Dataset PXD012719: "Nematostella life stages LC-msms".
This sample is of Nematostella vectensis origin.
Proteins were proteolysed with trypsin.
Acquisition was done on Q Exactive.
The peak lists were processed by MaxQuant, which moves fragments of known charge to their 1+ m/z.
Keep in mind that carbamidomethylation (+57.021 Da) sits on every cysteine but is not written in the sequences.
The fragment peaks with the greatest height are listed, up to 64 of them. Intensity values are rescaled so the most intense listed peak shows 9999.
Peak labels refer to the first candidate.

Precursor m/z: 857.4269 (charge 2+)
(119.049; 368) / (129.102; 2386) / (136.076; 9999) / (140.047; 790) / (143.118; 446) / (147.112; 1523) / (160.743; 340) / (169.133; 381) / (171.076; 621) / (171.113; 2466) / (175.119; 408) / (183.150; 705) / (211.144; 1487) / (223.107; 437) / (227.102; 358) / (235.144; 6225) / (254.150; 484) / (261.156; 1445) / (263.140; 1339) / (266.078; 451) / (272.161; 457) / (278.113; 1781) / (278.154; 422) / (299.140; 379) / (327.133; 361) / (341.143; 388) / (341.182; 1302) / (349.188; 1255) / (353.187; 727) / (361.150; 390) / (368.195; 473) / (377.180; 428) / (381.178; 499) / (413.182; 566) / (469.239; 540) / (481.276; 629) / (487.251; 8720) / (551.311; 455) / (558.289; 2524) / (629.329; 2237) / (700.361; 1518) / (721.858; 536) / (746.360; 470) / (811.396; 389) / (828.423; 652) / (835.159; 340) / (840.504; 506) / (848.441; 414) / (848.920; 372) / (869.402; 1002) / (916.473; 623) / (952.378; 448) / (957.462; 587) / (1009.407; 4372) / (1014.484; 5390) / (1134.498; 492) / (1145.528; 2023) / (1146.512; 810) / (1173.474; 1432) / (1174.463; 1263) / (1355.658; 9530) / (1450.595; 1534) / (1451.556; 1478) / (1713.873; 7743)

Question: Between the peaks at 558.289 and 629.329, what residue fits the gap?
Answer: The peaks are 71.040 apart, matching alanine (A) with residue mass 71.037.

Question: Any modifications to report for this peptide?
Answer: No, none.

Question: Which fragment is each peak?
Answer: 147.112 = y1 +K, 261.156 = y3 +GG, 487.251 = y5 +PE, 558.289 = y6 +A, 629.329 = y7 +A, 828.423 = y9 +QA, 957.462 = y10 +E, 1145.528 = y12 +MG, 1355.658 = y14 +PL, 721.858 = y15^2 +S, 171.113 = b2 +VA, 272.161 = b3 +T, 700.361 = b7, 1014.484 = b10 +GEQ, 129.102 = y1-H2O, 469.239 = y5-H2O, 811.396 = y9-NH3, 254.150 = b3-H2O, 341.182 = b4-H2O, 551.311 = b6-H2O, 143.118 = a2, 848.920 = parent-NH3^2, 183.150 = internal PL-CO, 211.144 = internal PL, 227.102 = internal PE, 341.143 = internal PEGG

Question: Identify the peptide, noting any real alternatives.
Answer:
  VATSPLMGEQAAAPEGGK, very high, 99%

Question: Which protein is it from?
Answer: Sodium/potassium-transporting ATPase subunit alpha (NEMVEDRAFT_v1g186331, A7S6M1), residues 22 to 39.